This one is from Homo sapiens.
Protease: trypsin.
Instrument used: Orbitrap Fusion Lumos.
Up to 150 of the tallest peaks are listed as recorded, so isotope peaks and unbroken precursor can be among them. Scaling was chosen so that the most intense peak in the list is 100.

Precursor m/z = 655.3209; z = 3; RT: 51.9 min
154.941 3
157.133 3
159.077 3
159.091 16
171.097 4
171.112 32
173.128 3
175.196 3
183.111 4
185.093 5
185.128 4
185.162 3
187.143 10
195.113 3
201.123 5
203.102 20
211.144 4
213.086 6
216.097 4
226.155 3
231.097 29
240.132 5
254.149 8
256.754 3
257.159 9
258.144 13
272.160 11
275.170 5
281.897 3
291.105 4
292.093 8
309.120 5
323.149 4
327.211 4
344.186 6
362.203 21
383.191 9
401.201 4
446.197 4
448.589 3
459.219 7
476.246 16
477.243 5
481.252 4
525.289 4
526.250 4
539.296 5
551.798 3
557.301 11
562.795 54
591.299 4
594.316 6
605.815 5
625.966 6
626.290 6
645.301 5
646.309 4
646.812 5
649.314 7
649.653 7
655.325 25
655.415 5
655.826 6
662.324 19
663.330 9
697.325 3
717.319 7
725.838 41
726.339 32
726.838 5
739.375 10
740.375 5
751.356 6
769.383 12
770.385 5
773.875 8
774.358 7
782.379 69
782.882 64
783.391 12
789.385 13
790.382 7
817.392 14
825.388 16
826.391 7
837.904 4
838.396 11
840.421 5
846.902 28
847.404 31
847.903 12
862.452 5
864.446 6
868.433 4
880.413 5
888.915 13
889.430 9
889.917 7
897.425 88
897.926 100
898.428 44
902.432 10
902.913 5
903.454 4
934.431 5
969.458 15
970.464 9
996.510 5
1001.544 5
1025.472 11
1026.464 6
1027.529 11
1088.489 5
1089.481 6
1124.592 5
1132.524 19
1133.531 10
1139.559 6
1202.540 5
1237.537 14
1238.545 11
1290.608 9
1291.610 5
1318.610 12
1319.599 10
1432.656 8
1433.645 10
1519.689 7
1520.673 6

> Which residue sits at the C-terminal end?
Lysine (K).

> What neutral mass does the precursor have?
Subtract 1.00728 from the m/z and multiply the result by 3: 1962.941 Da.

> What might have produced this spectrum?
AVTELGRPDAEYWNSQK, near certain, 99%

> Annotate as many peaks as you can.
897.93 y15++ isotope; 897.43 y15++; 782.38 y13++; 782.88 y13++ isotope; 898.43 y15++ 2nd isotope; 725.84 y12++; 171.11 b2; 726.34 y12++ isotope; 847.40 y14++ isotope; 231.10 internal-TE; 846.90 y14++; 655.33 p+++; 362.20 y3; 203.10 internal-TE-CO; 662.32 y5; 825.39 y6; 159.09 imm. W; 476.25 y4; 1237.54 y10; 258.14 y2-NH3; 888.92 y15-NH3++; 847.90 y14++ 2nd isotope; 838.40 y14-NH3++; 272.16 b3; 1025.47 y8; 1238.55 y10 isotope; 1433.65 y12-NH3; 257.16 y2-H2O; 383.19 b4-H2O; 663.33 y5 isotope; 254.15 b3-H2O; 1432.66 y12-H2O; 459.22 y4-NH3; 826.39 y6 isotope; 717.32 y12-NH3++; 649.65 p-H2O+++ isotope; 649.31 p-H2O+++; 1139.56 b11; 213.09 internal-PD; 726.84 y12++ 2nd isotope; 275.17 y2; 185.09 internal-PD-CO; 201.12 internal-VT; 645.30 y5-NH3; 216.10 internal-SQ; 183.11 internal-VT-H2O; 327.21 internal-LGR; 401.20 b4; 646.31 y5-NH3 isotope; 323.15 y5-NH3++; 837.90 y14-H2O++; 697.33 y11++; 173.13 internal-VT-CO

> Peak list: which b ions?
b2, b3, b4 and b11.

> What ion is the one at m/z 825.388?
Ion: y6. m/z: 825.388. Corresponds to the last 6 residues (YWNSQK), charge 1+.